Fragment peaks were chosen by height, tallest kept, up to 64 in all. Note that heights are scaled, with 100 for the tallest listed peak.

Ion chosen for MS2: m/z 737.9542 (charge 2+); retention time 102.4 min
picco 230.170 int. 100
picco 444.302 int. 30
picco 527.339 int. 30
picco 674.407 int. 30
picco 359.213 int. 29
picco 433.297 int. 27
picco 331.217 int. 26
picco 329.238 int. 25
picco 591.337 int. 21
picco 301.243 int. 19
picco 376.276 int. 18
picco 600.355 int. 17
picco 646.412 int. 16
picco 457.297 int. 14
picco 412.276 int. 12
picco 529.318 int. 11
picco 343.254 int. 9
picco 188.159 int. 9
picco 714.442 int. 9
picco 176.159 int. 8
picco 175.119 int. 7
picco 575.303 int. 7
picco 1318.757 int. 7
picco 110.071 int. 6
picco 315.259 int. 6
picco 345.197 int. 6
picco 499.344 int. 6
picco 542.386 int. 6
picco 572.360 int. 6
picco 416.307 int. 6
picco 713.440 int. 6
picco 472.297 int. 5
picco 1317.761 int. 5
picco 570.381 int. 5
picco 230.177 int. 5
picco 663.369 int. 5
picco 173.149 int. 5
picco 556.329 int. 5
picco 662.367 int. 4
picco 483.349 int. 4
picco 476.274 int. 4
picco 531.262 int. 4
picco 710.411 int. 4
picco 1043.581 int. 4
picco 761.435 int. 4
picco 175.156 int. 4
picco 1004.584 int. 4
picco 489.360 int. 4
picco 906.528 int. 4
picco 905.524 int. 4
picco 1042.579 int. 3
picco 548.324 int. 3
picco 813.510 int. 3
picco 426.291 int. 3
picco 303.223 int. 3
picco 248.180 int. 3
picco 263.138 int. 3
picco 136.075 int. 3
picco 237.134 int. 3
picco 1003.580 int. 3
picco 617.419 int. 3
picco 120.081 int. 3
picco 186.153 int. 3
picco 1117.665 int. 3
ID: [TMT6plex]-LNISSNQLK[TMT6plex]
Estimated confidence: 0.90
Not ruled out: n/a
Precursor mass error: +1.2 ppm
Neutral mass: 1473.894 Da
Order not shown by the fragments: S4-N6
Ion assignments: 376.276 (y1), 489.360 (y2), 617.419 (y3), 905.524 (y6), 343.254 (b1), 457.297 (b2), 570.381 (b3), 714.442 (y4-NH3), 315.259 (a1), 542.386 (a3), 230.170 (intact tag), 906.528 (y6 13C)
Probable co-eluting peptide: [TMT6plex]-EIGAIVNDGK[TMT6plex] (2+), giving 433.297 (y2), 472.297 (b2), 529.318 (b3), 548.324 (y3), 600.355 (b4), 662.367 (y4), 713.440 (b5), 761.435 (y5)

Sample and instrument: Species sampled: Sus scrofa domesticus. The proteins were cleaved with trypsin. Spectra were acquired by HCD fragmentation; the instrument was Orbitrap Fusion Lumos.